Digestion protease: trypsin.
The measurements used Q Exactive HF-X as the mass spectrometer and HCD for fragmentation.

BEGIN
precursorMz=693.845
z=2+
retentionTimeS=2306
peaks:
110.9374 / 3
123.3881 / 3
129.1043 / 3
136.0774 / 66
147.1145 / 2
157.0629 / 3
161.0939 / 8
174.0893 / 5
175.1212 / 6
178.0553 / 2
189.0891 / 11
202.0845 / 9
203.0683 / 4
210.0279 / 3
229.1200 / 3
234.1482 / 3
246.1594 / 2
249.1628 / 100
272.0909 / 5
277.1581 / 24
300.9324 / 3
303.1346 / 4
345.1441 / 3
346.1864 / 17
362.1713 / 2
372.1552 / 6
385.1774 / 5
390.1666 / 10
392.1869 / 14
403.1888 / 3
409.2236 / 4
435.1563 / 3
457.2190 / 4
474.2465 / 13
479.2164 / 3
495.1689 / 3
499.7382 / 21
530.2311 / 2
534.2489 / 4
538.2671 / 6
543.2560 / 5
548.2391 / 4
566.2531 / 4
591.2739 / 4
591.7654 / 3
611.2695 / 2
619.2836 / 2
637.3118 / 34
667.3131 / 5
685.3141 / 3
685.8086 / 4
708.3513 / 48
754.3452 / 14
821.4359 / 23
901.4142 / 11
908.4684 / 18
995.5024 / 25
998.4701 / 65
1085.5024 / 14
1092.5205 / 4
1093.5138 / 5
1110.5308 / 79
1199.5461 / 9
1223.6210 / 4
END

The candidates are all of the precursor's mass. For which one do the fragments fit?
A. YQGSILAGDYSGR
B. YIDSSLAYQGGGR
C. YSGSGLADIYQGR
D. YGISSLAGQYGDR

Candidate B. Tally of matched b and y ions: 2 for A, 14 for B, 2 for C and 2 for D.

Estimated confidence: 99%
What each peak is: 136.0774 imm Y; 175.1212 y(1); 203.0683 int(DS); 229.1200 int(ID); 249.1628 a(2); 277.1581 b(2); 346.1864 y(4); 392.1869 b(3); 403.1888 int(IDSS); 457.2190 y(5)-NH3; 474.2465 y(5); 479.2164 b(4); 548.2391 b(5)-H2O; 566.2531 b(5); 637.3118 y(6); 708.3513 y(7); 821.4359 y(8); 908.4684 y(9); 995.5024 y(10); 1092.5205 y(11)-H2O; 1093.5138 y(11)-NH3; 1110.5308 y(11); 1223.6210 y(12)
Probable second peptide in the scan: TSNSPFSEEYAR, 2+, precursor 694.32. Ions: 189.0891 b(2); 246.1594 y(2); 303.1346 b(3); 390.1666 b(4); 409.2236 y(3); 538.2671 y(4); 667.3131 y(5); 754.3452 y(6); 901.4142 y(7); 998.4701 y(8); 1085.5024 y(9); 1199.5461 y(10)